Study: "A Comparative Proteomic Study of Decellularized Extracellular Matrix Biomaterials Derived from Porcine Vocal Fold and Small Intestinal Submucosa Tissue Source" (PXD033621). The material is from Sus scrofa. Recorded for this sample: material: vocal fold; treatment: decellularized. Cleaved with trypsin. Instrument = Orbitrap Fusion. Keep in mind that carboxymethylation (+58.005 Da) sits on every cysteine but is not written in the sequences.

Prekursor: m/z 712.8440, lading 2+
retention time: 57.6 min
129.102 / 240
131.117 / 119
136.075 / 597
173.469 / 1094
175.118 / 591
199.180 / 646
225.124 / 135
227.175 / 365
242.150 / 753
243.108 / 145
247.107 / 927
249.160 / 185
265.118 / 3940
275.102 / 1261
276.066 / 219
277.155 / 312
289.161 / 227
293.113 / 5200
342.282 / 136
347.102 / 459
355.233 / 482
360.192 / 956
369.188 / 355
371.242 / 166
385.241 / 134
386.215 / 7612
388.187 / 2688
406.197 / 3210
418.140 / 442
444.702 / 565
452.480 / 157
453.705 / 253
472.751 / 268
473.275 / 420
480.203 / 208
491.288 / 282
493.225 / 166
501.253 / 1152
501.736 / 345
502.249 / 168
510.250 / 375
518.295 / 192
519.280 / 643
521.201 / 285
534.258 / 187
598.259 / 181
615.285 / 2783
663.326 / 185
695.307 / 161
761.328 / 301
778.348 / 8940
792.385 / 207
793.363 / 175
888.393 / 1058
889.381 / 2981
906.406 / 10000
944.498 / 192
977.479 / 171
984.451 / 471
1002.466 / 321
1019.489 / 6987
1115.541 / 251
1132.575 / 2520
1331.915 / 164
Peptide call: EYLLQYNDPNR
Match probability: 99%
Mods: none
Chemical formula: C63H93N17O21
Matched intensity: 88%
Bond coverage: 8 of 10
Taxon: Sus scrofa
Peak labels: [(136.075, "imm. Y"), (175.118, "y1"), (199.180, "int LL-CO"), (227.175, "int LL"), (242.150, "int LQ"), (249.160, "int YL-CO"), (265.118, "a2"), (275.102, "b2-H2O"), (277.155, "int YL"), (289.161, "y2"), (293.113, "b2"), (355.233, "int LLQ"), (369.188, "y3-NH3"), (386.215, "y3"), (388.187, "b3-H2O"), (406.197, "b3"), (444.702, "y7-H2O^2+"), (453.705, "y7^2+"), (491.288, "a4"), (501.736, "y8-NH3^2+"), (510.250, "y8^2+"), (518.295, "int YLLQ"), (519.280, "b4"), (521.201, "int QYND"), (598.259, "y5-NH3"), (615.285, "y5"), (761.328, "y6-NH3"), (778.348, "y6"), (792.385, "b6-H2O"), (888.393, "y7-H2O"), (889.381, "y7-NH3"), (906.406, "y7"), (1002.466, "y8-NH3"), (1019.489, "y8"), (1115.541, "y9-NH3"), (1132.575, "y9")]